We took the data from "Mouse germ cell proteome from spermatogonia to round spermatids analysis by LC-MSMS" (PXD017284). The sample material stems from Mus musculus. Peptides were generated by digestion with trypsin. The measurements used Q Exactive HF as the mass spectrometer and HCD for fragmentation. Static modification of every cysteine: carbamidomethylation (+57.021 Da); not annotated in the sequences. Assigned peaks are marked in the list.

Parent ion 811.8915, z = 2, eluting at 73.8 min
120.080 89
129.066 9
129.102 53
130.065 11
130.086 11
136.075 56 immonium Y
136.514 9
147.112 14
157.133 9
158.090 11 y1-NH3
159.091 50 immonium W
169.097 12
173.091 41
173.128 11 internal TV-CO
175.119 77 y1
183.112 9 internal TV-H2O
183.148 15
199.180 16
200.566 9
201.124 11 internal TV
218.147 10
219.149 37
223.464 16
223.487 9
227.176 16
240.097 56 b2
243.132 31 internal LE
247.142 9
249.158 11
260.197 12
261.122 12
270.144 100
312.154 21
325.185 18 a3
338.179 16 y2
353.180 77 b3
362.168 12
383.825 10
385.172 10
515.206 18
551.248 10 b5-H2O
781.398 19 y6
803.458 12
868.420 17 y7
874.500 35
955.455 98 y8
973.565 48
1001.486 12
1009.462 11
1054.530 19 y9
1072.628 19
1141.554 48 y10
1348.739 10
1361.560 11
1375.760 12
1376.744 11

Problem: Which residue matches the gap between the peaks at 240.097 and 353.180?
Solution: Taking the difference yields 113.083, in agreement with leucine or isoleucine (L/I), residue mass 113.084.

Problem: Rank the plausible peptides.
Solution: (-17.03)-QQLESVSSGWTVYR
Reliability: 0.99

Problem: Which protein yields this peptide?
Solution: Integrator complex subunit 7 (Ints7, Q7TQK1), residues 515 to 528.